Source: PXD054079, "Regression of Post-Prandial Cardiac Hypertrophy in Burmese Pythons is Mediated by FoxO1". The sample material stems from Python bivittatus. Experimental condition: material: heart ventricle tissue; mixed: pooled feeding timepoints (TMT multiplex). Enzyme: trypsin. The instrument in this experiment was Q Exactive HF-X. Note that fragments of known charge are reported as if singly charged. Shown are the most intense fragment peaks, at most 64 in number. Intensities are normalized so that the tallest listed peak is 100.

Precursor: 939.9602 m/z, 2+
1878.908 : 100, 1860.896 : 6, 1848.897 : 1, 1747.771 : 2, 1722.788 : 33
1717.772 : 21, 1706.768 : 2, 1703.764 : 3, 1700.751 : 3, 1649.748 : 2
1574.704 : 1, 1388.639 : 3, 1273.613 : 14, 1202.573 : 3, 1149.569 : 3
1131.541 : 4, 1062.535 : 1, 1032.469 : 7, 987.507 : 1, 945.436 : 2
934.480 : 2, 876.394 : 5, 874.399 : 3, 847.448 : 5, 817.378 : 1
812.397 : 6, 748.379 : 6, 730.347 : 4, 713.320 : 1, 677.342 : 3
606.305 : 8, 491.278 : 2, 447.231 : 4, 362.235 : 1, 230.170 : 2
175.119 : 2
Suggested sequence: (tmtpro)-GEDAAVSAGSPGESQGR
Chance of being right: 99%
Mods: a TMTpro tag on the N-terminus | Calculated monoisotopic mass: 1877.9040 Da | Precursor error: +1.0 ppm | Matched intensity: 68% | Backbone bonds with an ion: 12 of 16 | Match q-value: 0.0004 | From protein: WD repeat-containing protein 44 (WDR44, A0A9F5IXM8) | Species: Python bivittatus | Order not shown by the fragments: P11-E13, S14-G16
Peak annotations: 175.12 -> y1, 362.24 -> b1, 447.23 -> y4, 491.28 -> b2, 606.31 -> b3, 677.34 -> b4, 713.32 -> y7-17, 730.35 -> y7, 748.38 -> b5, 817.38 -> y8, 847.45 -> b6, 874.40 -> y9, 934.48 -> b7, 945.44 -> y10, 987.51 -> b8-18, 1032.47 -> y11, 1062.54 -> b9, 1131.54 -> y12, 1149.57 -> b10, 1202.57 -> y13, 1273.61 -> y14, 1388.64 -> y15, 1878.91 -> precursor